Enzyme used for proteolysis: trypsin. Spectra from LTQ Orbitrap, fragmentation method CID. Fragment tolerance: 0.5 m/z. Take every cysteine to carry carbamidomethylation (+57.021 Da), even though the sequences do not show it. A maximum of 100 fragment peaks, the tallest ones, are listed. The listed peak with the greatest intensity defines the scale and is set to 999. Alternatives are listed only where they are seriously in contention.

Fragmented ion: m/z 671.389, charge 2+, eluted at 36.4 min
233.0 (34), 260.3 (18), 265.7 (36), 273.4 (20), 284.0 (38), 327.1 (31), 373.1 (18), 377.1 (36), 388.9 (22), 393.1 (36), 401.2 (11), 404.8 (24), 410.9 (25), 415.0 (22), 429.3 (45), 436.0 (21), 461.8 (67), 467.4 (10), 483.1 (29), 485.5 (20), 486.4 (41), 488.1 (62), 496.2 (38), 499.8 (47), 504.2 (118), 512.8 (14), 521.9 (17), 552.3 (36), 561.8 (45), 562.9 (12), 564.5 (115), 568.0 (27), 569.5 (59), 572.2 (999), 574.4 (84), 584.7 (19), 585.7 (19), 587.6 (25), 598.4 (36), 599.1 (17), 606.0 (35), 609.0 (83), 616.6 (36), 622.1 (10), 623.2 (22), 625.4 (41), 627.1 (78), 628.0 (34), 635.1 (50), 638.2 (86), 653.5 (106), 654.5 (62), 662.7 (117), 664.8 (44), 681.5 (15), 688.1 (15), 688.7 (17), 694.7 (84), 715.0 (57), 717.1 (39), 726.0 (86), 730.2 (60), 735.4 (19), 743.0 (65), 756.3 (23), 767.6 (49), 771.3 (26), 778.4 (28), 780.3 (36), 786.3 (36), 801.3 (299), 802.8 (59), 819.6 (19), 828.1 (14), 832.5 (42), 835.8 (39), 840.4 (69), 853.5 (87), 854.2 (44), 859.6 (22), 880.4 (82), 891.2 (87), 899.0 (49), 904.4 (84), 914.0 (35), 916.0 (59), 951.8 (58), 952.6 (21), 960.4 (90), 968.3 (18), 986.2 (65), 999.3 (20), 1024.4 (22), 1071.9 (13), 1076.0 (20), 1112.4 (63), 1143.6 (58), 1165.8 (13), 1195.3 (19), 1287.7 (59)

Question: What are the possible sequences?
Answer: VVPSMIVQPMIK - near certain, 98%

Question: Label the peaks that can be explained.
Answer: y(4)+ at 488.1, y(10)++ at 572.2, b(6)+ at 627.1, b(7)+ at 726.0, b(8)+ at 854.2, b(6)-H2O+ at 609.0, b(6)+ isotope at 628.0

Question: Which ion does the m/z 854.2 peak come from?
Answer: m/z 854.2: b(8)+, the first 8 residues (VVPSMIVQ), charge 1+.

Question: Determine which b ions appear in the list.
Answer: b6, b7 and b8.

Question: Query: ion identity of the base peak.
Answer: The ion y(10)++ accounts for m/z 572.2: the last 10 residues (PSMIVQPMIK), charge 2+.